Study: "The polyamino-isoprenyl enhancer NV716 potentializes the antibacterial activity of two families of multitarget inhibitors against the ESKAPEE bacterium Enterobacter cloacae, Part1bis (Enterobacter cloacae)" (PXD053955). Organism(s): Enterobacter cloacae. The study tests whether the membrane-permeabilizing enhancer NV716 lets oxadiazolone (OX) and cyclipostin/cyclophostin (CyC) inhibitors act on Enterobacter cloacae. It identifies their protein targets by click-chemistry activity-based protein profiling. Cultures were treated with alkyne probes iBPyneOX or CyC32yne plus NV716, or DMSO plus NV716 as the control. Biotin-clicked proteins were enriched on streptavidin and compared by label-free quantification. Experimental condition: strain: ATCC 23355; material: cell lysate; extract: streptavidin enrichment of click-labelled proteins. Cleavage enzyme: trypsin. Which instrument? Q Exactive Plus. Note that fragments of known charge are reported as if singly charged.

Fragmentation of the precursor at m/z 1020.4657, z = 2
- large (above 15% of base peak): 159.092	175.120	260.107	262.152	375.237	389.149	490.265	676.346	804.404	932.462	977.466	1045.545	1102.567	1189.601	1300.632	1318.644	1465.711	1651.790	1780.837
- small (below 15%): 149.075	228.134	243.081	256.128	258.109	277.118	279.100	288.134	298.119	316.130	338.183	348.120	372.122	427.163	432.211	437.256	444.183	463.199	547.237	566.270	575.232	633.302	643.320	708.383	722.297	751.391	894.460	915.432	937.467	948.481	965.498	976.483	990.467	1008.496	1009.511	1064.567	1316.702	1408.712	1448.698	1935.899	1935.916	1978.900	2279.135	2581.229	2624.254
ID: MQEWFESGLQQWDISR
Probability: 99%
Other contenders: none found
Molecular formula: C91H130N24O28S | Monoisotopic mass: 2038.9207 Da | Share of listed intensity explained: 77% | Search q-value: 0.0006
Marked peaks:
175.120,y1
262.152,y2
375.237,y3
490.265,y4
676.346,y5
804.404,y6
932.462,y7
1045.545,y8
1102.567,y9
1189.601,y10
1318.644,y11
1465.711,y12
1651.790,y13
1780.837,y14
260.107,b2
389.149,b3
575.232,b4
722.297,b5
915.432,y7-NH3
1300.632,y11-H2O
1448.698,y12-NH3
243.081,b2-NH3
372.122,b3-NH3
547.237,a4
258.109,int QE
277.118,int FE
288.134,int EW-CO
298.119,int EW-H2O
316.130,int EW
463.199,int EWF
159.092,immonium W